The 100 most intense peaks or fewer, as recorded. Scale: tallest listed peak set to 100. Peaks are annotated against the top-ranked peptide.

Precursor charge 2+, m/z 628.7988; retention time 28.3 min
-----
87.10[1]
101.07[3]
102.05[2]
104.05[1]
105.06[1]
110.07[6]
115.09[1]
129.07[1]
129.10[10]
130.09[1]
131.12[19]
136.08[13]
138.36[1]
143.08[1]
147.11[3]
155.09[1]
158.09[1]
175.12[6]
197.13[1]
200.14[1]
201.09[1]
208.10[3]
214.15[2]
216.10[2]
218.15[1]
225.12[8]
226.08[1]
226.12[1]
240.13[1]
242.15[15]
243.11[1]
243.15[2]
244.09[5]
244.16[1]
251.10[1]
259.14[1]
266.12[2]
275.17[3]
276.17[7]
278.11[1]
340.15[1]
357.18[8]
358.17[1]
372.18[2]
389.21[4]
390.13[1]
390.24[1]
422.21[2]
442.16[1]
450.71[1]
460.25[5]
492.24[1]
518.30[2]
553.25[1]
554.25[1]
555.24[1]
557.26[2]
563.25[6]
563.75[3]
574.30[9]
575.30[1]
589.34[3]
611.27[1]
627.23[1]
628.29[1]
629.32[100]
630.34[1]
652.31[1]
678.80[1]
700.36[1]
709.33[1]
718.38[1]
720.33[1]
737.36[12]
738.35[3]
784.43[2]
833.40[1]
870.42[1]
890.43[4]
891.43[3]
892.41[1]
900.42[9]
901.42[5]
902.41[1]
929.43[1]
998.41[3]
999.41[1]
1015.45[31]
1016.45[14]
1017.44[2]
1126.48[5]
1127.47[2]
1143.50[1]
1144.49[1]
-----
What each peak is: imm Q (101.07), internal-GA (129.07), y(1)-H2O (129.10), y(1)-NH3 (130.09), imm Y (136.08), y(1) (147.11), a(2) (214.15), internal-QD-CO (216.10), y(2) (218.15), b(2)-NH3 (225.12), b(2) (242.15), internal-ANG (243.11), b(2) 13C (243.15), internal-QD (244.09), y(3) (275.17), internal-YN (278.11), b(3)-NH3 (340.15), b(3) (357.18), y(4)-NH3 (372.18), y(4) (389.21), internal-DYY (442.16), y(8) 2+ (450.71), y(5) (460.25), y(6)-NH3 (557.26), y(10)-H2O 2+ (563.25), y(10)-NH3 2+ (563.75), y(6) (574.30), y(6) 13C (575.30), y(7)-NH3 (720.33), y(7) (737.36), y(8) (900.42), y(8) 13C (901.42), y(9)-NH3 (998.41), y(9)-NH3 13C (999.41), y(9) (1015.45), y(9) 13C (1016.45), y(10)-NH3 (1126.48), y(10) (1143.50)
Matches: {"LQDYYNANGAK": "very strong, 99%"}
PTMs: none
Monoisotopic mass: 1255.5833 Da
Backbone bonds with an ion: 10 of 10
Taxon: Nasonia vitripennis
Order not fixed by the main ion series: none

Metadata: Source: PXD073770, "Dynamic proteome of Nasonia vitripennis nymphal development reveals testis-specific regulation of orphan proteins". The sample is from Nasonia vitripennis. The digest was prepared with trypsin. Acquisition instrument: Q Exactive HF.